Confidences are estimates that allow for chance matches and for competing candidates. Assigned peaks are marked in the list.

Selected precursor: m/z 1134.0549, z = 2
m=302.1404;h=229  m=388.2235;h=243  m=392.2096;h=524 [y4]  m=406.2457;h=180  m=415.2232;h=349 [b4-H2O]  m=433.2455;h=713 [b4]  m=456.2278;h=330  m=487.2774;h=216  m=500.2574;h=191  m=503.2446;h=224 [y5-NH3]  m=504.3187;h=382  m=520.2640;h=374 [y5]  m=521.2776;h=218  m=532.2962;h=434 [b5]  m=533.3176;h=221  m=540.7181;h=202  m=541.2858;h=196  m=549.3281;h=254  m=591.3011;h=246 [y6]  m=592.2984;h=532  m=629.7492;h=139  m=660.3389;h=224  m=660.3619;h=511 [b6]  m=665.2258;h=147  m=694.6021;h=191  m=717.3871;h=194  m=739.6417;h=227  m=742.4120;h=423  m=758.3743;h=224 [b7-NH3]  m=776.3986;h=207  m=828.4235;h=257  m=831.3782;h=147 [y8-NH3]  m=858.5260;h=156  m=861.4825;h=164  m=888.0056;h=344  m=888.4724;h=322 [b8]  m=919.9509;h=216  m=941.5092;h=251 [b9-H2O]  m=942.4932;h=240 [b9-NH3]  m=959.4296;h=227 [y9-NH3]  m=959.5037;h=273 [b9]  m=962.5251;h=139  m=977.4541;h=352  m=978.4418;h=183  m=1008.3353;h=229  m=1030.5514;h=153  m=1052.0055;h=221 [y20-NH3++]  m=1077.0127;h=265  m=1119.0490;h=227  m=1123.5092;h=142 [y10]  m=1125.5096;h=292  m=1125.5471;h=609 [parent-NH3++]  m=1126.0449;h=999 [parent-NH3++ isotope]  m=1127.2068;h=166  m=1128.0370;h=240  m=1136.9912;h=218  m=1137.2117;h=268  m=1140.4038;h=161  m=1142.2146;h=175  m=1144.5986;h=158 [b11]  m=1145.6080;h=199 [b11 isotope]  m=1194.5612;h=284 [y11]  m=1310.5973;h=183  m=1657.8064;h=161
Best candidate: FTALVQDLANAFQQEAQTSGK (fairly high)
Modifications: none | Calculated monoisotopic mass: 2266.1230 Da | Precursor mass error: -12.2 ppm | Backbone bonds with an ion: 10 of 20 | Observed mass: 2266.095 Da

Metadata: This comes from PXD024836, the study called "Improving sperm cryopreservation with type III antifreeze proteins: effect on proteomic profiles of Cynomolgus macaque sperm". The sample: organism: Macaca fascicularis; material: sperm. Digestion protease: trypsin. The instrument in this experiment was timsTOF Pro.